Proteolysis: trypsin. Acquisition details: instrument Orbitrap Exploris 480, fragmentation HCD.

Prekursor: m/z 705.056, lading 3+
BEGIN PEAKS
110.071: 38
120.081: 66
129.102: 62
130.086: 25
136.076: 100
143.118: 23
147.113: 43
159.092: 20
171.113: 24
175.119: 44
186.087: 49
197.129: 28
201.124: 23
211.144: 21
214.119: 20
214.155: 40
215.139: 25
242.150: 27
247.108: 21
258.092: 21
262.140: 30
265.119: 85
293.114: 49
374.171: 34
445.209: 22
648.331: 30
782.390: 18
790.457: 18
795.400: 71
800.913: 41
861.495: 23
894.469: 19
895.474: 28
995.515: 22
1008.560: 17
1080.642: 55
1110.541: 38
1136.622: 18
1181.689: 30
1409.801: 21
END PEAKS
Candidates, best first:
1) EYVAAAVDITPERPILIDK	90%
Molecular formula: C96H157N23O30
Explained intensity: 46%
Precursor neutral mass: 2112.146 Da
Fragment assignments: 136.076 Y immonium | 265.119 a2 | 129.102 y1-H2O | 1080.642 y9 | 293.114 b2 | 147.113 y1 | 374.171 b3-H2O | 262.140 y2 | 1181.689 y10 | 242.150 internal VAA | 130.086 y1-NH3 | 861.495 y16^2 | 445.209 b4-H2O | 1409.801 y12 | 214.119 internal AAA | 790.457 y14^2